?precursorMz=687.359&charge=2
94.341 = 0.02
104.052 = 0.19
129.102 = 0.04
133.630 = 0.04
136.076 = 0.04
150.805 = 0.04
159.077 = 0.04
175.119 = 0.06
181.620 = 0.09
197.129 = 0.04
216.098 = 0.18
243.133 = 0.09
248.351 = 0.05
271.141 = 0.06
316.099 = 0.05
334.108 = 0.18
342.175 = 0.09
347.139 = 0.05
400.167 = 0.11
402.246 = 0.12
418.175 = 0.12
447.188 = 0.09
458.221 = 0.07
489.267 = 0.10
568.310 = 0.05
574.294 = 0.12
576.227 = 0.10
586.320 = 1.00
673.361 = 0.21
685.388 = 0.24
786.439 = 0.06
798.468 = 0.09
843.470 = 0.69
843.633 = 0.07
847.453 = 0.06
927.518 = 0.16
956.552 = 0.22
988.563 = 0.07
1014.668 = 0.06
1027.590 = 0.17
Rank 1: SAGMAIGIVGDAGVR (fairly confident, 90%)
Modifications: none; Molecular formula: C57H100N18O19S; Matched intensity: 43%; Cleavages seen: 9 of 14; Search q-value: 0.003; Neutral mass: 1372.703 Da; Cleavage: one end was not made by the enzyme
Marked peaks:
94.341 = 0.02 (none)
104.052 = 0.19 (immonium M)
129.102 = 0.04 (none)
133.630 = 0.04 (none)
136.076 = 0.04 (none)
150.805 = 0.04 (none)
159.077 = 0.04 (b2)
175.119 = 0.06 (y1)
181.620 = 0.09 (none)
197.129 = 0.04 (none)
216.098 = 0.18 (b3)
243.133 = 0.09 (none)
248.351 = 0.05 (none)
271.141 = 0.06 (none)
316.099 = 0.05 (none)
334.108 = 0.18 (none)
342.175 = 0.09 (none)
347.139 = 0.05 (b4)
400.167 = 0.11 (b5-H2O)
402.246 = 0.12 (y4)
418.175 = 0.12 (b5)
447.188 = 0.09 (none)
458.221 = 0.07 (none)
489.267 = 0.10 (none)
568.310 = 0.05 (none)
574.294 = 0.12 (y6)
576.227 = 0.10 (none)
586.320 = 1.00 (none)
673.361 = 0.21 (y7)
685.388 = 0.24 (none)
786.439 = 0.06 (none)
798.468 = 0.09 (none)
843.470 = 0.69 (y9)
843.633 = 0.07 (none)
847.453 = 0.06 (none)
927.518 = 0.16 (none)
956.552 = 0.22 (y10)
988.563 = 0.07 (none)
1014.668 = 0.06 (none)
1027.590 = 0.17 (y11)

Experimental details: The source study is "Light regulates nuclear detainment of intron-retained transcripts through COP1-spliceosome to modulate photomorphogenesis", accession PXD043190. The sample is from Arabidopsis thaliana. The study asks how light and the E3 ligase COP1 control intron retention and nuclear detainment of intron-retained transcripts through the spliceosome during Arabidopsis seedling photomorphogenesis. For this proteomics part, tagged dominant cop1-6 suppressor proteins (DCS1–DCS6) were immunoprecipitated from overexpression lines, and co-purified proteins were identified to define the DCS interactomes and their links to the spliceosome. The sample: genotype: DCS1 overexpression (YFP tag); treatment: immunoprecipitation bait DCS1 (YFP tag). Digestion of the proteins employed trypsin. The peptide ions were fragmented by HCD; the mass spectrometer was Orbitrap Fusion.